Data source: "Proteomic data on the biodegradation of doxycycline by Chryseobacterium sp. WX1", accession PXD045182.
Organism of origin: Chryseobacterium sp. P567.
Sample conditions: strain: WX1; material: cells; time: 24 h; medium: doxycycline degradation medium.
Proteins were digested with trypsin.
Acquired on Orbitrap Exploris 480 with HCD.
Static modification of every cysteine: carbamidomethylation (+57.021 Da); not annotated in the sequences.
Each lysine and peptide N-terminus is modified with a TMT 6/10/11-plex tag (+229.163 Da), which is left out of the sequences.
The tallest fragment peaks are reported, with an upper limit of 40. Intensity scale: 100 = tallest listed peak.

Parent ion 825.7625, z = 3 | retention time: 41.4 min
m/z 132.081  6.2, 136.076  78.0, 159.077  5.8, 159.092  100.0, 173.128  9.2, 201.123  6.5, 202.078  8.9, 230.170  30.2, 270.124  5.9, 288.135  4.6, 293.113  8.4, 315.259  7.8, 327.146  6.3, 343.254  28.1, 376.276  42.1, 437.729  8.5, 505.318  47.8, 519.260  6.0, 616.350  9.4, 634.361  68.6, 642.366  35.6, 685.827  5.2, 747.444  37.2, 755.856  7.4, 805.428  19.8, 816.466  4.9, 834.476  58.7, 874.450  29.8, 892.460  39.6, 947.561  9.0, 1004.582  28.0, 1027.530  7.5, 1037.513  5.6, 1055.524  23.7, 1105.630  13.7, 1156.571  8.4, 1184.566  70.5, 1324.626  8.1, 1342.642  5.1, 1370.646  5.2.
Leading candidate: LPSDYSYEWTGLSLEEK
Assignment confidence: secure, 99%
Modified residues: only the fixed ones | Elemental formula: C108[13C]8H173N21[15N]2O36 | Precursor error: +1.4 ppm | Explained intensity: 94% | Cleavages seen: 14 of 16 | Precursor neutral mass: 2474.266 Da | Order not shown by the fragments: P2-D4
Assigned peaks: imm. Y = 136.076, internal TG = 159.077, imm. W = 159.092, internal LS-CO = 173.128, internal LS = 201.123, cleaved tag = 230.170, internal WT-H2O = 270.124, internal WT = 288.135, internal YE = 293.113, a1 = 315.259, b1 = 343.254, y1 = 376.276, y2 = 505.318, y3-H2O = 616.350, y3 = 634.361, b4 = 642.366, y4 = 747.444, b5 = 805.428, y5-H2O = 816.466, y5 = 834.476, b6-H2O = 874.450, b6 = 892.460, y6 = 947.561, y7 = 1004.582, a7 = 1027.530, b7-H2O = 1037.513, b7 = 1055.524, y8 = 1105.630, a8 = 1156.571, b8 = 1184.566, a9 = 1342.642, b9 = 1370.646